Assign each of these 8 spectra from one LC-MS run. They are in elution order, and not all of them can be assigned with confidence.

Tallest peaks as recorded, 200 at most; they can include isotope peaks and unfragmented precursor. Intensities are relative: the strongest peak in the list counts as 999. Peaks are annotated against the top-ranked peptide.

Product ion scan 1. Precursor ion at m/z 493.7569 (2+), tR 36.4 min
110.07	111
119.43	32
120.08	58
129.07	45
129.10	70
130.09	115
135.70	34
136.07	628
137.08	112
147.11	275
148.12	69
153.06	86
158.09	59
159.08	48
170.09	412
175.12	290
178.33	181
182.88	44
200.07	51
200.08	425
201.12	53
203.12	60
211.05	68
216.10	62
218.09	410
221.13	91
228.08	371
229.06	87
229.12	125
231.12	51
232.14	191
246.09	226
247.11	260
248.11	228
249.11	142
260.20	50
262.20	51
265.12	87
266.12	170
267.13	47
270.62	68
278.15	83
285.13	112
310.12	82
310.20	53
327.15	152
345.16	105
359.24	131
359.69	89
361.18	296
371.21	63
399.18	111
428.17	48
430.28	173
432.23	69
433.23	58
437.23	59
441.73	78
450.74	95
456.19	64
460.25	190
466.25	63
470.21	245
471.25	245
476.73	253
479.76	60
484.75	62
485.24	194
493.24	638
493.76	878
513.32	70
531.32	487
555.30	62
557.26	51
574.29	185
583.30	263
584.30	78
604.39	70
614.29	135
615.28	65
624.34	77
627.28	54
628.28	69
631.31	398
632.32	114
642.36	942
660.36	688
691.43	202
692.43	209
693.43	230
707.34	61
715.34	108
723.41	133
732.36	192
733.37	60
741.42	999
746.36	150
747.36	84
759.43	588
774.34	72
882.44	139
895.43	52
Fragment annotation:
- y1-NH3, 158.09
- y1, 175.12
- a2, 218.09
- b2-H2O, 228.08
- b2-NH3, 229.06
- b2, 246.09
- b3-H2O, 327.15
- b3, 345.16
- y3, 359.24
- y7²⁺, 371.21
- y4, 430.28
- b4, 456.19
- prec-H2O²⁺, 484.75
- prec-NH3²⁺, 485.24
- prec²⁺, 493.76
- y5-H2O, 513.32
- y5, 531.32
- y6-H2O, 624.34
- b6, 628.28
- y6, 642.36
- y7-H2O, 723.41
- y7, 741.42
Rank 1: NMVE[-18.0106]TAAIR
Estimated confidence: 85%
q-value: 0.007

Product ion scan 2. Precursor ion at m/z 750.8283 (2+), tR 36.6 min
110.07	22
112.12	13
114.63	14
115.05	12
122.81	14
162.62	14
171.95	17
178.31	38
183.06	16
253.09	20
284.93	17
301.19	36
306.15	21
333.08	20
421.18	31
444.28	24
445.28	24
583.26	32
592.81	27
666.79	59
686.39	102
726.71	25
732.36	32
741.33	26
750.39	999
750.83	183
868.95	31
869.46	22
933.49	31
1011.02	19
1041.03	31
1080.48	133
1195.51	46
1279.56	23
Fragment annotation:
- imm H, 110.07
- b3, 306.15
- b4, 421.18
- y11²⁺, 666.79
- prec²⁺, 750.83
- y9, 1080.48
- b11, 1195.51
Rank 1: PAHDPNDYEVGMR
Estimated confidence: 75%

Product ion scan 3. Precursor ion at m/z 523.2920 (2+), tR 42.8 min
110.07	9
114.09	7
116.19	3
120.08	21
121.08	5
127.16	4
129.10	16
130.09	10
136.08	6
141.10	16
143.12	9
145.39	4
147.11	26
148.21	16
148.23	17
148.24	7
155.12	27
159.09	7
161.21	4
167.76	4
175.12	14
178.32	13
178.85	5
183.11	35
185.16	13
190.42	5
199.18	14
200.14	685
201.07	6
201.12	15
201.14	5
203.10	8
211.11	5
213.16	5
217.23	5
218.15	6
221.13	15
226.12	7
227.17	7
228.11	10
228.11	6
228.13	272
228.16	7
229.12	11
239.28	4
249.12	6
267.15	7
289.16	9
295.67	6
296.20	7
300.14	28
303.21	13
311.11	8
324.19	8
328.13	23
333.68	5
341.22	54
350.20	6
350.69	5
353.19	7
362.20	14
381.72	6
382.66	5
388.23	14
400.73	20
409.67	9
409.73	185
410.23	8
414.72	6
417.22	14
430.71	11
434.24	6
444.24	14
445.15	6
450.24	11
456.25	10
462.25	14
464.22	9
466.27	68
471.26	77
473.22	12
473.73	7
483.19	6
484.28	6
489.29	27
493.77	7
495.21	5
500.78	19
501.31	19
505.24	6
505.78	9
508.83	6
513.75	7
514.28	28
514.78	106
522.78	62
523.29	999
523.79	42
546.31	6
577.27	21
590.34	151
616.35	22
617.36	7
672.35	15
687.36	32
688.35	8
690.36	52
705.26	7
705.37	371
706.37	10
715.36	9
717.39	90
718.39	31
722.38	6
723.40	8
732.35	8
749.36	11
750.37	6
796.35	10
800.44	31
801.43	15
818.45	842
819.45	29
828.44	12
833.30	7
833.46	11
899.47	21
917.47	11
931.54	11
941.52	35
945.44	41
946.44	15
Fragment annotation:
- y1-H2O, 129.10
- y1-NH3, 130.09
- y1, 147.11
- imm W, 159.09
- int II-CO, 199.18
- a2, 200.14
- int ID-CO, 201.12
- a2 iso1, 201.14
- b2-NH3, 211.11
- int II, 227.17
- b2, 228.13
- int ID, 229.12
- y4²⁺, 295.67
- y2, 303.21
- b3-NH3, 324.19
- b3, 341.22
- y5²⁺, 353.19
- y6-H2O²⁺, 400.73
- y6²⁺, 409.73
- y6²⁺ iso1, 410.23
- b7²⁺, 450.24
- b4, 456.25
- y7²⁺, 466.27
- y3, 489.29
- prec-NH3²⁺, 514.78
- prec²⁺, 523.29
- prec²⁺ iso1, 523.79
- y4, 590.34
- y5-H2O, 687.36
- y5-NH3, 688.35
- y5, 705.37
- y5 iso1, 706.37
- y6-H2O, 800.44
- y6-NH3, 801.43
- y6, 818.45
- y6 iso1, 819.45
- b7, 899.47
- y7, 931.54
Rank 1: NIIDTWRK
Estimated confidence: 99%
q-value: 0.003

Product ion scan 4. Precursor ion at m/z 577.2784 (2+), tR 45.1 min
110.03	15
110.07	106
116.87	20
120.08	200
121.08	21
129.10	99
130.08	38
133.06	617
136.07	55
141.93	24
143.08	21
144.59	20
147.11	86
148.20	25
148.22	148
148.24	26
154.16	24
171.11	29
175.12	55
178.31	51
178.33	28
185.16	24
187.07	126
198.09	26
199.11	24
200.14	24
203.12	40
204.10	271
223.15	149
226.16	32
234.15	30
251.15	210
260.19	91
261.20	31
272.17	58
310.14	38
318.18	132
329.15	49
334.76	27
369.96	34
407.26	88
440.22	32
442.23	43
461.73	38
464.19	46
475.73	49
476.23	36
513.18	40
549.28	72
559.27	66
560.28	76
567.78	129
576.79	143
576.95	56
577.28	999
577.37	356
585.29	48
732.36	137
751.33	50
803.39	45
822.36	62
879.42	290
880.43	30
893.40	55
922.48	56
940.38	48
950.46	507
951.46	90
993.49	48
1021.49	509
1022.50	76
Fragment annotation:
- imm F, 120.08
- imm F iso1, 121.08
- y1, 133.06
- int AA, 143.08
- int PT-CO, 171.11
- y2-NH3, 187.07
- int PT, 199.11
- y2, 204.10
- b2, 226.16
- b7²⁺, 440.22
- b8²⁺, 475.73
- b5, 585.29
- b6, 732.36
- int PTEEFF, 751.33
- b7, 879.42
- b7 iso1, 880.43
- b8, 950.46
- b8 iso1, 951.46
- b9, 1021.49
- b9 iso1, 1022.50
Rank 1: KPTEEFFAAN
Estimated confidence: 99%
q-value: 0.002

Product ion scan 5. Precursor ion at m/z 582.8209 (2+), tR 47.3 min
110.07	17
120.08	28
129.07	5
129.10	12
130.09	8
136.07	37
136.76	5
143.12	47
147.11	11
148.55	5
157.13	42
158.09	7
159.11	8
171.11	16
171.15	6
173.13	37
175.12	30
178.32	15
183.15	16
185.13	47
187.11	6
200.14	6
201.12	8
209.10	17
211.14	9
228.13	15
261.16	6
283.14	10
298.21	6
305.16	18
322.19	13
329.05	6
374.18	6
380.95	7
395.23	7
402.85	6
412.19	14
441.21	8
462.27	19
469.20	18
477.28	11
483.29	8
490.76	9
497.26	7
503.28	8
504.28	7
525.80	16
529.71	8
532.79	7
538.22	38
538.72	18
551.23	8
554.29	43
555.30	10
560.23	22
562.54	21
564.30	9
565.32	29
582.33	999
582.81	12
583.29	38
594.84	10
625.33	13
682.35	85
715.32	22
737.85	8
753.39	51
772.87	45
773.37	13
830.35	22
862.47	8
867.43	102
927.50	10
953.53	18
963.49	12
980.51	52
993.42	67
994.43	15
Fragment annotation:
- imm Y, 136.07
- a2, 157.13
- y1-NH3, 158.09
- y1, 175.12
- b2, 185.13
- b3, 298.21
- b4-NH3, 395.23
- y4, 462.27
- b5, 483.29
- y9²⁺, 490.76
- y5, 625.33
- y6, 682.35
- y7, 753.39
- y8, 867.43
- y9-NH3, 963.49
- y9, 980.51
Rank 1: ALLNAGYTVSR
Estimated confidence: 99%
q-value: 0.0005

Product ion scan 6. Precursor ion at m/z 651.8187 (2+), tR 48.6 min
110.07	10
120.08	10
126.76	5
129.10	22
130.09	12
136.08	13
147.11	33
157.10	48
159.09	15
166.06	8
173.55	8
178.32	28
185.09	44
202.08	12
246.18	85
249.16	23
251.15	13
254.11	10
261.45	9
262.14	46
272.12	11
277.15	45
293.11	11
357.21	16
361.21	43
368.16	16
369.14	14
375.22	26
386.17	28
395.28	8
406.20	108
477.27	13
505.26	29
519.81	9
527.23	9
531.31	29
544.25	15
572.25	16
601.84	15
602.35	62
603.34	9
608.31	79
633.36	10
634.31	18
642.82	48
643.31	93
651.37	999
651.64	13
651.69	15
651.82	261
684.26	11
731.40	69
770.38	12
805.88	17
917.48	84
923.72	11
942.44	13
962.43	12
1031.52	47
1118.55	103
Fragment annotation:
- y1-H2O, 129.10
- y1-NH3, 130.09
- y1, 147.11
- a2, 157.10
- imm W, 159.09
- b2, 185.09
- int SN, 202.08
- b3-H2O, 254.11
- y2, 262.14
- b3, 272.12
- y3, 361.21
- b4-H2O, 368.16
- b4-NH3, 369.14
- b4, 386.17
- y5, 531.31
- a5, 544.25
- b5, 572.25
- y6, 602.35
- y11²⁺, 608.31
- prec-H2O²⁺, 642.82
- prec-NH3²⁺, 643.31
- prec²⁺, 651.82
- b6-NH3, 684.26
- y7, 731.40
- y8, 917.48
- b9, 942.44
- y9, 1031.52
- y10, 1118.55
Rank 1: SPSNWEAGIVDK
Estimated confidence: 99%
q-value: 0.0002; Protein: Eukaryotic translation initiation factor 2A (FGENESH: predicted gene_2.535, A0A0K3CAE2); Protein's organism: Rhodotorula toruloides

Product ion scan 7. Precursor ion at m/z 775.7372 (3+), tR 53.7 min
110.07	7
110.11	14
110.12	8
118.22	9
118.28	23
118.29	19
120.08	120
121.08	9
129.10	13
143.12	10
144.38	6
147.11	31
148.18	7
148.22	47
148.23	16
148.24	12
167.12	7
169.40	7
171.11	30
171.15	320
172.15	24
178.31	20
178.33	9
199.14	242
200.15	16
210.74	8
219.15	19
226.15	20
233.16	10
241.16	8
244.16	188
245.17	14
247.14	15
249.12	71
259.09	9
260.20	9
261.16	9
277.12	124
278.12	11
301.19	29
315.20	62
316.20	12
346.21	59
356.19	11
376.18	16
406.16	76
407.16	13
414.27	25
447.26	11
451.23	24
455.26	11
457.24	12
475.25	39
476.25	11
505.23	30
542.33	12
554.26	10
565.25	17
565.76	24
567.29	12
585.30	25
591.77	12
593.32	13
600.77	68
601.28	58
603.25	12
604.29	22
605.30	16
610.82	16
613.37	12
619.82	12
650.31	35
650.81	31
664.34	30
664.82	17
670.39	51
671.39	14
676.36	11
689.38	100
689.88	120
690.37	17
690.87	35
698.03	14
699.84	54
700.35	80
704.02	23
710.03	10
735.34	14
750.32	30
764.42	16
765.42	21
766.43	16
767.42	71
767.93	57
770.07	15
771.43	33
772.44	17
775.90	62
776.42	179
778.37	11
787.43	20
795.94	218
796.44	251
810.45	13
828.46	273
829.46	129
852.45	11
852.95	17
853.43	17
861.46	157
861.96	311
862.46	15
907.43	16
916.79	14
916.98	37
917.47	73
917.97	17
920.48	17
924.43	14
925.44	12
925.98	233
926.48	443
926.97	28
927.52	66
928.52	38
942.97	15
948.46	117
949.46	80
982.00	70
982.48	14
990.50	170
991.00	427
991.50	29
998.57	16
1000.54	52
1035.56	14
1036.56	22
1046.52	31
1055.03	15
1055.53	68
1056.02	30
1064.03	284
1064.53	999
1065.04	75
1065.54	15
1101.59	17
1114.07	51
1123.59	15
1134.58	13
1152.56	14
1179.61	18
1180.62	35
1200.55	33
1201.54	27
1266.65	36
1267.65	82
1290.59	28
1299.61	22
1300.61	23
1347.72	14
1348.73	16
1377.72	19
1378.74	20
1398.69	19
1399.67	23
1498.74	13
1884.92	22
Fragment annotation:
- imm F, 120.08
- imm F iso1, 121.08
- y1-H2O, 129.10
- int AV-CO, 143.12
- y1, 147.11
- int AV, 171.11
- a2, 171.15
- a2 iso1, 172.15
- b2, 199.14
- b2 iso1, 200.15
- int VF-CO, 219.15
- y2-H2O, 226.15
- y2, 244.16
- y2 iso1, 245.17
- int VF, 247.14
- int FE-CO, 249.12
- int EE, 259.09
- int FE, 277.12
- int FE iso1, 278.12
- y3, 315.20
- y3 iso1, 316.20
- b3, 346.21
- int ANAV, 356.19
- int VFE, 376.18
- int FEE, 406.16
- int FEE iso1, 407.16
- y4, 414.27
- a4, 447.26
- int PPANA, 451.23
- y10-H2O²⁺, 455.26
- b4-H2O, 457.24
- b4, 475.25
- b4 iso1, 476.25
- int VFEE, 505.23
- y5, 542.33
- b5, 604.29
- b5 iso1, 605.30
- y6, 613.37
- y7, 670.39
- y7 iso1, 671.39
- y15²⁺, 689.38
- y15²⁺ iso1, 689.88
- b13²⁺, 699.84
- b13²⁺ iso1, 700.35
- b6, 735.34
- y16²⁺, 767.42
- y16²⁺ iso1, 767.93
- prec-NH3³⁺, 770.07
- y8, 771.43
- y17-NH3²⁺, 787.43
- y17²⁺, 795.94
- y17²⁺ iso1, 796.44
- y9-H2O, 810.45
- y9, 828.46
- y9 iso1, 829.46
- y18-H2O²⁺, 852.45
- y18-NH3²⁺, 852.95
- y18²⁺, 861.46
- y18²⁺ iso1, 861.96
- y18²⁺ iso2, 862.46
- y19-H2O²⁺, 916.98
- y19-NH3²⁺, 917.47
- y19-NH3²⁺ iso1, 917.97
- y19²⁺, 925.98
- y19²⁺ iso1, 926.48
- y10, 927.52
- y10 iso1, 928.52
- b8, 948.46
- b8 iso1, 949.46
- y20-NH3²⁺, 982.00
- y20²⁺, 990.50
- y11, 998.57
- y21-H2O²⁺, 1055.03
- y21-NH3²⁺, 1055.53
- y21-NH3²⁺ iso1, 1056.02
- y21²⁺, 1064.03
- b13, 1398.69
Rank 1: VVFEEMGRPPANAVGTGAQVAPK
Estimated confidence: 99%
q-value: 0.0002

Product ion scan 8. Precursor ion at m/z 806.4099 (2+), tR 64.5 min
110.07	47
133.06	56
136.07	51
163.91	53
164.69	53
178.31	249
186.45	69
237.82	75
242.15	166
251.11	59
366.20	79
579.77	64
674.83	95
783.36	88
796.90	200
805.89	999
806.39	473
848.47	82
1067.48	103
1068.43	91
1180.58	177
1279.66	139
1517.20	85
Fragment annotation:
- imm H, 110.07
- y1, 133.06
- b2, 242.15
- b13-H2O²⁺, 674.83
- b10, 1067.48
- b11, 1180.58
- b12, 1279.66
Rank 1: LQAMDNSHVALVSLN
Estimated confidence: 90%
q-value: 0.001

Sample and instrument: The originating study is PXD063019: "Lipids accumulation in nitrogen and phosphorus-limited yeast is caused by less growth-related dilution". The study's record names Yarrowia lipolytica and Rhodotorula toruloides. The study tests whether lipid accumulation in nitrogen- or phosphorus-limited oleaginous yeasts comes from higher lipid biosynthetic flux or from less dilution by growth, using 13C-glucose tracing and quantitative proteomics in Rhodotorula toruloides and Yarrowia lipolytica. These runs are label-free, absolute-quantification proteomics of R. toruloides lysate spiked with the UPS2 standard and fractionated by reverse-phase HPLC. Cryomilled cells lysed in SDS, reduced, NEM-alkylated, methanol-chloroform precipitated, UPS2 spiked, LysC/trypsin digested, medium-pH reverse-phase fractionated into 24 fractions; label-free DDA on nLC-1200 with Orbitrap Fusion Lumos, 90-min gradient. Conditions of this sample: strain: IFO0880; material: cells; method: label-free data-dependent acquisition, Orbitrap Fusion Lumos. Enzyme: trypsin. Fragmentation = HCD.